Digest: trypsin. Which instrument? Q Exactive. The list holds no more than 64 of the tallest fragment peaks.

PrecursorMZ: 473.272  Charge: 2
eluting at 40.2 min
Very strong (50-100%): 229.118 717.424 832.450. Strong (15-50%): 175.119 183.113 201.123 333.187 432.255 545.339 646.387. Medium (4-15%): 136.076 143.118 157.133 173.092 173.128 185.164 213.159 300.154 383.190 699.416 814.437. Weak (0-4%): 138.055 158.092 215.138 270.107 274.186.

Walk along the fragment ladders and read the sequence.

The precursor at m/z 473.272, charge 2+, has a neutral mass of 944.529 Da.

y ions, from the C-terminus, starting at water plus a proton (19.018):
y1 175.119: +156.101 = R
y3 333.187: +158.068 = possibly A + S, or G + T (order not shown)
y4 432.255: +99.068 = V
y5 545.339: +113.084 = L/I
y6 646.387: +101.048 = T
y7 717.424: +71.037 = A
y8 832.450: +115.026 = D
The gap from the last y ion to the whole peptide (MH+) is 113.09, which corresponds to L/I

Beginning at a proton (1.007), read the b ions from the N-terminus:
b2 229.118: +228.111 = possibly D + L/I, or E + V, or M + P (order not shown)
b3 300.154: +71.036 = A

So far the sequence reads LDATLV(158.068 Da)R, with masses in place of the unread parts. Any L could be I.

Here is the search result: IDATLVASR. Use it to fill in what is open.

158.068: AS, 158.069 by calculation
Total: 944.529 Da calculated, 944.529 Da from the precursor.

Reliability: 99%
Marked peaks: 158.092 is y1-NH3, 173.092 is int. AT, 175.119 is y1, 185.164 is int. LV-CO, 201.123 is a2, 213.159 is int. LV, 215.138 is int. TL, 229.118 is b2, 300.154 is b3, 333.187 is y3, 383.190 is b4-H2O, 432.255 is y4, 545.339 is y5, 646.387 is y6, 699.416 is y7-H2O, 717.424 is y7, 814.437 is y8-H2O, 832.450 is y8